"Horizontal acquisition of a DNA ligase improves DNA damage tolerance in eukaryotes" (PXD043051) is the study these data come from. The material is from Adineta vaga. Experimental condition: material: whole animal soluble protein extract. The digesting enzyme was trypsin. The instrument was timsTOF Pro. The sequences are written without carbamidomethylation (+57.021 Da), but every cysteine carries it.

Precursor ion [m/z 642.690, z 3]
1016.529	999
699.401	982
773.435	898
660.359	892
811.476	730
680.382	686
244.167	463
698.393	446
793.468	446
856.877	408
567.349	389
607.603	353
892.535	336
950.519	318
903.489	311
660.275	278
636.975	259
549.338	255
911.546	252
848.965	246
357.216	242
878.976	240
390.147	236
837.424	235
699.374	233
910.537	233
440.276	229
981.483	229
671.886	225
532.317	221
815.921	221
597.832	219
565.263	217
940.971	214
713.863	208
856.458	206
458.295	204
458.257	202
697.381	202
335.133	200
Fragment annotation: y2 244.17, y4 458.30, y6 660.36, y7 773.44, y9 1016.53, b3 357.22, b5 567.35, b6 698.39, b7 811.48, b8 910.54, b5-18 549.34, b6-18 680.38, b7-18 793.47, b8-18 892.54, b8 isotope 911.55
Ranked matches:
1) EKVPLMLVNEIDSTLPK - confident, 99%
Chemical formula: C86H148N20O27S | Intensity explained: 52% | Cleavages seen: 9 of 16 | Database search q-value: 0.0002 | Precursor neutral mass: 1925.048 Da